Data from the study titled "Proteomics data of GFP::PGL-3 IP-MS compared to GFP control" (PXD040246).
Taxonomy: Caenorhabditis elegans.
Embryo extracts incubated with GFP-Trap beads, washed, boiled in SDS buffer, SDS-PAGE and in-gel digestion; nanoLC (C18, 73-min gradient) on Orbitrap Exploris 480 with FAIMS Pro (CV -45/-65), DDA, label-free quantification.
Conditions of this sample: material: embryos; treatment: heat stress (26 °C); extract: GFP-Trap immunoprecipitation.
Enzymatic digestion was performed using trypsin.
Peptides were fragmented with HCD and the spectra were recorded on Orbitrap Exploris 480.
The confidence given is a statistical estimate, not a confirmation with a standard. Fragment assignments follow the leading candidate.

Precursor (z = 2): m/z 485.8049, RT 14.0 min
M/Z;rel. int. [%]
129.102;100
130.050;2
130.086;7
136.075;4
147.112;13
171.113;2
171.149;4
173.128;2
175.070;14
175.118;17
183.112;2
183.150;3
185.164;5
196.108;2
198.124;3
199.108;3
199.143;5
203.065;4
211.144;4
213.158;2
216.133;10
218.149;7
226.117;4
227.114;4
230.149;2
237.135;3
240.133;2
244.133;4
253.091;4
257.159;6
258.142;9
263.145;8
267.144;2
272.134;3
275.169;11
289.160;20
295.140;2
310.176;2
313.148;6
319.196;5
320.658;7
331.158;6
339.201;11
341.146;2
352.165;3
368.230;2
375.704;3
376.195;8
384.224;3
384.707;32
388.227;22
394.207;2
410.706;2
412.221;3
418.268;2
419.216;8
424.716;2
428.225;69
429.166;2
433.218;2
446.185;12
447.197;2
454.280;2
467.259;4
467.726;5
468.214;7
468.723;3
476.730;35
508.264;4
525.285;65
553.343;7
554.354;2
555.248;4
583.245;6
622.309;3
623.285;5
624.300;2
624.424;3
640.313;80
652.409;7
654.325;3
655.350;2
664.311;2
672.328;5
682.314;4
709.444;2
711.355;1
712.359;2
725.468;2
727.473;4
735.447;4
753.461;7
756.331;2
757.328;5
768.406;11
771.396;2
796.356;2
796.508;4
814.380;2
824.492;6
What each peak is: 147.11 y1 +K, 218.15 y2 +A, 319.20 y3 +T, 418.27 y4 +V, 727.47 y7 +PIV, 454.28 b4, 553.34 b5 +V, 652.41 b6 +V, 753.46 b7 +T, 824.49 b8 +A, 129.10 y1-H2O, 130.09 y1-NH3, 227.11 b2-NH3, 735.45 b7-H2O, 368.23 b7-H2O++, 725.47 a7
Putative peptide: SRPIVVTAK (confidence 90%)
Modified residues: none | Theoretical neutral mass: 969.5971 Da | Error: -1.9 ppm | Cleavages seen: 6 of 8 | Neutral mass: 969.595 Da | Order taken from the database: S1-R2, P3-I4